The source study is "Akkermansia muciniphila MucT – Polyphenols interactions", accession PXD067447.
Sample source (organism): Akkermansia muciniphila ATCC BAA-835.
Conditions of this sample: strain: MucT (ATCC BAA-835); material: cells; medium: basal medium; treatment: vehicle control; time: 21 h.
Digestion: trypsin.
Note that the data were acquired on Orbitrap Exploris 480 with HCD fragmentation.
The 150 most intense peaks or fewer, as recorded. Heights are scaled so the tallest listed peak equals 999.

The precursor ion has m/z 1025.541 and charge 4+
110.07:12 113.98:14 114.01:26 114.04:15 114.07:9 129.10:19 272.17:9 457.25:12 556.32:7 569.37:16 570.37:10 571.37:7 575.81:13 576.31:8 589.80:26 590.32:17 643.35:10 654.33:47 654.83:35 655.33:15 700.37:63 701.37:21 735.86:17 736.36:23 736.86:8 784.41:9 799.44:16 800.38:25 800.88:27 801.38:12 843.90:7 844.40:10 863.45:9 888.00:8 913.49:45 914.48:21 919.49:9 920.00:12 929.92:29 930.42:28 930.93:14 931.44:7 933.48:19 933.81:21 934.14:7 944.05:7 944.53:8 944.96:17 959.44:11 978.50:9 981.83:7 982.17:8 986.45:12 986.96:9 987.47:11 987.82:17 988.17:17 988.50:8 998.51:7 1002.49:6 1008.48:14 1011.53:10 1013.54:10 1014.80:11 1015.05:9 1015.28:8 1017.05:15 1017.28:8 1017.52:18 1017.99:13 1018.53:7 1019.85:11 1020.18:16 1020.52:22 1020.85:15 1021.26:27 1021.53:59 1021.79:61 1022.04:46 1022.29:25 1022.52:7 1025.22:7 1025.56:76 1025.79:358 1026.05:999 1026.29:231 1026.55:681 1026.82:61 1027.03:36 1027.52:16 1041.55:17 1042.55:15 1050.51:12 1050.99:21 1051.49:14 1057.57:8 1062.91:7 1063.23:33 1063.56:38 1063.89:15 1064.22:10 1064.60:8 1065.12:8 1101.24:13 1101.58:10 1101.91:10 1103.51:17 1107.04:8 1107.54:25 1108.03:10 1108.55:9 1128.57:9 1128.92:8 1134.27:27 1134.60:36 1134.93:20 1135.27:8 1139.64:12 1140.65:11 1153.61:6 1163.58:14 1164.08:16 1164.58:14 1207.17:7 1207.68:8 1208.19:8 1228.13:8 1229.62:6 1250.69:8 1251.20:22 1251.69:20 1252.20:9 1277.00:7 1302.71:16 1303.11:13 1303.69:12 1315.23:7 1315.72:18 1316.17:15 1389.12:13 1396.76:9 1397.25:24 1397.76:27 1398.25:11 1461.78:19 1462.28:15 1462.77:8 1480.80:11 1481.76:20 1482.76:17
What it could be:
1. TFIRHEGSIHEYESGDIQLLKTNKYLINVGSVGQPR (almost certain)
Mods: none | Elemental formula: C182H288N52O56 | Theoretical neutral mass: 4098.1287 Da | Bond coverage: 21 of 35 | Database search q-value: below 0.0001 | Protein match: Metallophosphoesterase (Amuc_1856, B2UN59) | Location: 166-201 | Protein's organism: Akkermansia muciniphila | Residues whose order the peaks leave open: T1-E6, G7-I9, G15-D16, K21-K24, G33-Q34, P35-R36
Identified fragments:
110.07 → imm H
272.17 → y2
457.25 → y4
556.32 → y5
589.80 → b10++
643.35 → y6
654.33 → b11++
654.83 → b11++ isotope
655.33 → b11++ 2nd isotope
700.37 → y7
701.37 → y7 isotope
735.86 → b12++
736.36 → b12++ isotope
736.86 → b12++ 2nd isotope
784.41 → b6
799.44 → y8
800.38 → b13++
800.88 → b13++ isotope
801.38 → b13++ 2nd isotope
843.90 → b14++
844.40 → b14++ isotope
913.49 → y9
929.92 → b16++
930.42 → b16++ isotope
930.93 → b16++ 2nd isotope
944.05 → y17++
986.45 → b17++
986.96 → b17++ isotope
987.47 → b17++ 2nd isotope
1021.26 → precursor-NH3++++
1041.55 → b9
1042.55 → b9 isotope
1050.51 → b18++
1062.91 → b27+++
1064.60 → y19++
1107.04 → b19++
1139.64 → y11
1163.58 → b20++
1164.08 → b20++ isotope
1164.58 → b20++ 2nd isotope
1207.17 → y22++
1207.68 → y22++ isotope
1208.19 → y22++ 2nd isotope
1250.69 → y23++
1251.20 → y23++ isotope
1302.71 → y12
1315.23 → y24++
1315.72 → y24++ isotope
1396.76 → y25++
1397.25 → y25++ isotope
1397.76 → y25++ 2nd isotope